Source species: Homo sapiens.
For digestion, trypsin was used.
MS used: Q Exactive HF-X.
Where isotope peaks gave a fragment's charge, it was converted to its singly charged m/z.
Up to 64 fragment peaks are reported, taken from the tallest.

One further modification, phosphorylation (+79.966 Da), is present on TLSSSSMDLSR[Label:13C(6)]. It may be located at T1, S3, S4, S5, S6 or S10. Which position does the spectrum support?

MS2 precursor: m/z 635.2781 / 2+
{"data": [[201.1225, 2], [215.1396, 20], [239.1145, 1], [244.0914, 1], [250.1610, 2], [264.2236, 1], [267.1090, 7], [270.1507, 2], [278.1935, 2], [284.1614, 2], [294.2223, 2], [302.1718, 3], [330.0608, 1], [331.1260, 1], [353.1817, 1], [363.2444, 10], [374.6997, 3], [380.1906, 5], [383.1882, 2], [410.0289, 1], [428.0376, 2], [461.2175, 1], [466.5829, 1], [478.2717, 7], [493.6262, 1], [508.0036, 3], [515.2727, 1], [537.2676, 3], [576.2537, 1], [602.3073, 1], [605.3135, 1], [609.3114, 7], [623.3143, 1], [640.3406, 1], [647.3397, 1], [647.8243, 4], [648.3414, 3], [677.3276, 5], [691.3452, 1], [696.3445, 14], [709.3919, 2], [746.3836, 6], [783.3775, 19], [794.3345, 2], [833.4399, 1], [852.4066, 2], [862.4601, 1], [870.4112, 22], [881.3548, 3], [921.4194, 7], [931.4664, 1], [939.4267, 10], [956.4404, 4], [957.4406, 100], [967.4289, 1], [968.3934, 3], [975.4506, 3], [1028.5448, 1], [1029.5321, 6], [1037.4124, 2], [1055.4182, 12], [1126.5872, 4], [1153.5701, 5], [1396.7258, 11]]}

The location is S10: TLSSSSMDLS[Phospho]R[Label:13C(6)]. For y(3) at 461.2175 and y(4) at 576.2537, S10 gives a match and placement on S6 gives none. On the basis of y(3) at 461.2175, y(4) at 576.2537 and y(6) at 794.3345, the site that fits is S10, not S5. The ions y(4) at 576.2537, y(6) at 794.3345 and y(7) at 881.3548 fit S10 and not S4.

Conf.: 99%
Peak identities: 201.1225 int(LS) | 215.1396 b(2) | 250.1610 y(2)-98 | 284.1614 b(3)-18 | 302.1718 b(3) | 363.2444 y(3)-98 | 461.2175 y(3) | 478.2717 y(4)-98 | 576.2537 y(4) | 609.3114 y(5)-98 | 696.3445 y(6)-98 | 783.3775 y(7)-98 | 794.3345 y(6) | 870.4112 y(8)-98 | 881.3548 y(7) | 957.4406 y(9)-98 | 968.3934 y(8) | 1037.4124 y(9)-18 | 1055.4182 y(9)